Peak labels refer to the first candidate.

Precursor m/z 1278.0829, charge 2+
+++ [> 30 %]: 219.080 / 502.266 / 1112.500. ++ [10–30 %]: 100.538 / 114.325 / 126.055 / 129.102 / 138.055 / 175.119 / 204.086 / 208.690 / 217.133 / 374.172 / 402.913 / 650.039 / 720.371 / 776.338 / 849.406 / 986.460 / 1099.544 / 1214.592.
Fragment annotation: y1 +R at 175.119, y4 +PET at 502.266, y6 +AF at 720.371, y7 +E at 849.406, y8 +H at 986.460, y9 +L at 1099.544, y10 +D at 1214.592, y18 2+ at 1112.500, b2 +SM at 219.080, int(PFE) at 374.172
Sequence: SMIPFEQMTFEDLHEAFPETR
Certainty: 0.90
Mods: none
Molecular formula: C114H167N27O36S2
Monoisotopic mass: 2554.1508 Da
Precursor mass error: +0.2 ppm
Matched intensity: 64%
Bond coverage: 9 of 20
Species: Gallus gallus
Measured neutral mass: 2554.151 Da

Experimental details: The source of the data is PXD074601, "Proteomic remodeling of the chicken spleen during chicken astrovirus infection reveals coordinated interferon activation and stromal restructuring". organism=Gallus gallus. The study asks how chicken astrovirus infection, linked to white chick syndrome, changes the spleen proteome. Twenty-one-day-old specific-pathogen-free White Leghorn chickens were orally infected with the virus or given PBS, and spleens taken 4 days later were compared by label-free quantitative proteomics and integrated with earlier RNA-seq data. Enzymatic digestion was performed using trypsin. Spectrometer: Q Exactive.